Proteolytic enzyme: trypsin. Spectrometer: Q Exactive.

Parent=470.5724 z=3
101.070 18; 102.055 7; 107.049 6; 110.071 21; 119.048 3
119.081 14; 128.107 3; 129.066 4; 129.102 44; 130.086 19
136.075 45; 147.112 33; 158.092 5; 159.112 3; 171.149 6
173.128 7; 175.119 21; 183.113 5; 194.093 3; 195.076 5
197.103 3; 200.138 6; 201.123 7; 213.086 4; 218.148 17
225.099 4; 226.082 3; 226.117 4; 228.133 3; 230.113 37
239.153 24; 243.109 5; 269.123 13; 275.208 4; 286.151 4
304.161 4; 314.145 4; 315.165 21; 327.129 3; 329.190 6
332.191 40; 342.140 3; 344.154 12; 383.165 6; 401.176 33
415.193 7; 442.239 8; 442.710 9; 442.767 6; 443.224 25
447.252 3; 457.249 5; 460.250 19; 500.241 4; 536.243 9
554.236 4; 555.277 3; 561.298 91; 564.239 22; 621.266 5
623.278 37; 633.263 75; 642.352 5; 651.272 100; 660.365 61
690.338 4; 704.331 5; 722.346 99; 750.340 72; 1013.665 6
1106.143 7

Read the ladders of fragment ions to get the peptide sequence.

The precursor ion at m/z 470.5724 carries charge 3+, so its neutral mass is 1408.695 Da.

The y series is read from the C-terminus and starts from water plus a proton (19.018):
y1 147.112: +128.094 = K
y2 218.148: +71.036 = A
y3 332.191: +114.043 = N
y4 460.250: +128.059 = Q
y5 561.298: +101.048 = T
y6 660.365: +99.067 = V
From the end of the y ladder to the whole peptide (MH+): 749.34 = a gap, left open

From the N-terminus, the b series, with one proton (1.007) as its origin:
b2 286.151: +285.144 = tentatively E + R, or V + W, order unknown
b3 401.176: +115.025 = D
b4 564.239: +163.063 = Y
b5 651.272: +87.033 = S
b6 750.340: +99.068 = V

From these steps alone: <gap 285.144>DYSVVTQNAK.

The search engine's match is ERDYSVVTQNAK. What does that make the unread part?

Gap 285.144 -> ER (285.144)
The whole peptide comes to 1408.695 Da, against 1408.695 measured.

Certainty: near certain, 99%
Marked peaks: 147.11 y1 +K; 218.15 y2 +A; 332.19 y3 +N; 460.25 y4 +Q; 561.30 y5 +T; 660.37 y6 +V; 286.15 b2 +ER; 401.18 b3 +D; 564.24 b4 +Y; 651.27 b5 +S; 750.34 b6 +V; 129.10 y1-H2O; 130.09 y1-NH3; 200.14 y2-H2O; 201.12 y2-NH3; 315.17 y3-NH3; 442.24 y4-H2O; 443.22 y4-NH3; 642.35 y6-H2O; 269.12 b2-NH3; 383.17 b3-H2O; 633.26 b5-H2O; 102.06 a1; 536.24 a4; 623.28 a5; 722.35 a6; 230.11 TQ internal; 243.11 QN internal; 314.15 QNA internal; 344.15 TQN internal; 415.19 TQNA internal; 101.07 immonium Q; 136.08 immonium Y